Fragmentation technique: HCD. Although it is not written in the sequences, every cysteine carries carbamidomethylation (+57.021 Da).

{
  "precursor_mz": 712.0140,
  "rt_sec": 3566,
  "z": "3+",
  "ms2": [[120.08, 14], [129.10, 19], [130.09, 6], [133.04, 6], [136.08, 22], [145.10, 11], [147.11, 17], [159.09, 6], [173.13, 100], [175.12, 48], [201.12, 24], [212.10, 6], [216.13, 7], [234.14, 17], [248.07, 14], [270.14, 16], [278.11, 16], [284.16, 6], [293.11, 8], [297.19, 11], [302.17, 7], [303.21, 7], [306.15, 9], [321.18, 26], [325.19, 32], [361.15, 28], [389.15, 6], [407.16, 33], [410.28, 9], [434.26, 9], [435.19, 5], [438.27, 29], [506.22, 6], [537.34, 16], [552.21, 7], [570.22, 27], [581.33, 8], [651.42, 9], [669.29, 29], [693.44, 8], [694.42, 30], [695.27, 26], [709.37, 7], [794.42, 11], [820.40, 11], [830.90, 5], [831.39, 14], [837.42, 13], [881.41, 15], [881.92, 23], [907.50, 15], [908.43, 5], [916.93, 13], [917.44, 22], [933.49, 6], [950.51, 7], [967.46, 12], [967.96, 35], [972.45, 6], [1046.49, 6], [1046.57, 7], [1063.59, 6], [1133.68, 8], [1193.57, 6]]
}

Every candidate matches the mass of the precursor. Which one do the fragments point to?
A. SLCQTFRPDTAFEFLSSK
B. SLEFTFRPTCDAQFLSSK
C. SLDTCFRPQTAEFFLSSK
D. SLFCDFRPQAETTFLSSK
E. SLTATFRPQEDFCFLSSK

E

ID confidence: confident
Peak labels: 120.08 imm F | 129.10 y1-H2O | 130.09 y1-NH3 | 133.04 imm C(cam) | 147.11 y1 | 173.13 a2 | 201.12 b2 | 216.13 y2-H2O | 234.14 y2 | 284.16 b3-H2O | 302.17 b3 | 321.18 y3 | 434.26 y4 | 581.33 y5 | 830.90 y13++ | 881.41 y14++ | 881.92 y14++ M+1 | 908.43 y15-NH3++ | 916.93 y15++ | 917.44 y15++ M+1 | 967.46 y16++